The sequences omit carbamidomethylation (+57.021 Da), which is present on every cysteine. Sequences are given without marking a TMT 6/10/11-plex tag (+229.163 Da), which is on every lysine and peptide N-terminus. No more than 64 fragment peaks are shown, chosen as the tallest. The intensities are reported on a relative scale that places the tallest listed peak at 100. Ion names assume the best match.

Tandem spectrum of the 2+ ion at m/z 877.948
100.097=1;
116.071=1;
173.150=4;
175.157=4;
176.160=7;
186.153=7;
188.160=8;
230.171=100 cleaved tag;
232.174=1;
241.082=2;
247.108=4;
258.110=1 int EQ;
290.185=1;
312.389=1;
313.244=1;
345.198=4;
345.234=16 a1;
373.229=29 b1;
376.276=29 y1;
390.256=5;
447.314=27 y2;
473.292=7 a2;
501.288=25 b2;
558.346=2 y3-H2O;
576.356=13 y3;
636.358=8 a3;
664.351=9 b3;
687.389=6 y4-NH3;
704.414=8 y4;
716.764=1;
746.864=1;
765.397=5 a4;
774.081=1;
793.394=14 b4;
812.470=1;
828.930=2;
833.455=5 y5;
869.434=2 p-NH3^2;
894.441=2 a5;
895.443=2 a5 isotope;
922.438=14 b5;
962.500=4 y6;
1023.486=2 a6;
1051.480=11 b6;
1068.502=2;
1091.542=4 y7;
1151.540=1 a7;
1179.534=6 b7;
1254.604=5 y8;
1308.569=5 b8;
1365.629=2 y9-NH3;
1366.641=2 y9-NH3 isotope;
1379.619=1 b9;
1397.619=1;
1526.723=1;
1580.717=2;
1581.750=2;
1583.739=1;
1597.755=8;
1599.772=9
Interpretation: E[Methyl]QYEEEQEAK - high, 90%
Modifications: methylation on E1
Formula: C70[13C]8H121N15[15N]2O28
Theoretical neutral mass: 1753.8776 Da
Share of listed intensity explained: 81%
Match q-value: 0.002
Neutral mass: 1753.881 Da

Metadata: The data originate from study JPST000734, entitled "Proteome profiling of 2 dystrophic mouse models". The specimen is from Mus musculus. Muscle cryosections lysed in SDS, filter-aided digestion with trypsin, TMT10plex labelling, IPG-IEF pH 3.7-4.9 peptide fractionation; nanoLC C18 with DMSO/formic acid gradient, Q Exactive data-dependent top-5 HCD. Sample details: strain: C57BL/6 background; material: tibialis anterior muscle; health: mixed: healthy and Duchenne muscular dystrophy models; time: 80 weeks of age; multiplexed genotypes: wild type, mdx, mdx52 (3 mice each); fraction: IEF fraction 29. The digestion used trypsin. Fragmentation: HCD; instrument: Q Exactive.